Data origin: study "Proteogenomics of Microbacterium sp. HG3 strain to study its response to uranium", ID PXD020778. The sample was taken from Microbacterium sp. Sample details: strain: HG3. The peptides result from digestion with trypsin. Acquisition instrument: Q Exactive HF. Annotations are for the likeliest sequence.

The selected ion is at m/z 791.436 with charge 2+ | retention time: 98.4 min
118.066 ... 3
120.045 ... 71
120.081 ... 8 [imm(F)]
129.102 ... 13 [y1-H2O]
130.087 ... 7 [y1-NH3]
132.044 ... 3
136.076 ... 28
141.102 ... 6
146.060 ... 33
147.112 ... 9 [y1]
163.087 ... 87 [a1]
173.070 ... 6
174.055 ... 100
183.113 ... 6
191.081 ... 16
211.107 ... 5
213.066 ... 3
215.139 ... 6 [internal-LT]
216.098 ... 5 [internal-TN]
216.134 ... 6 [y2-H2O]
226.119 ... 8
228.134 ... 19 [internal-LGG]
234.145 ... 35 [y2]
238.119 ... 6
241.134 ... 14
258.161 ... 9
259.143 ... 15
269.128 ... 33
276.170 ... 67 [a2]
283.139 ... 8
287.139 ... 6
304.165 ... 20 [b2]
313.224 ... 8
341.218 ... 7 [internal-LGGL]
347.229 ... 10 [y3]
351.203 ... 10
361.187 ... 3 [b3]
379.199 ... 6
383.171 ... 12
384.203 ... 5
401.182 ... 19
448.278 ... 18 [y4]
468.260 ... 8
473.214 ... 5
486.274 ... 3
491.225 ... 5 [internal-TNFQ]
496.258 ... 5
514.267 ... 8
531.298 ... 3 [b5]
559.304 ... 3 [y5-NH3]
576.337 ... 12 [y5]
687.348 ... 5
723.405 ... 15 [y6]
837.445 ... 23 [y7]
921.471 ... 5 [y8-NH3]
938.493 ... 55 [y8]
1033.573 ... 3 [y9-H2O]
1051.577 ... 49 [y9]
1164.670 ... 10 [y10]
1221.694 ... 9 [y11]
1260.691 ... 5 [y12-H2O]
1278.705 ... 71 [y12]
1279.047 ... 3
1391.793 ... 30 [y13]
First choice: W(+3.99)LGGLLTNFQTISK
Confidence: high
Lower-ranked matches: none in contention
Mods: oxidation to kynurenine on W1; Molecular formula: C73H116N18O21; Calculated monoisotopic mass: 1580.8562 Da; Intensity explained: 57%; Cleavages seen: 13 of 13; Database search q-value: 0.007; From protein: 30S ribosomal protein S2 (rpsB, A0ACD4B1K3); Observed mass: 1580.857 Da; Order not fixed by the main ion series: none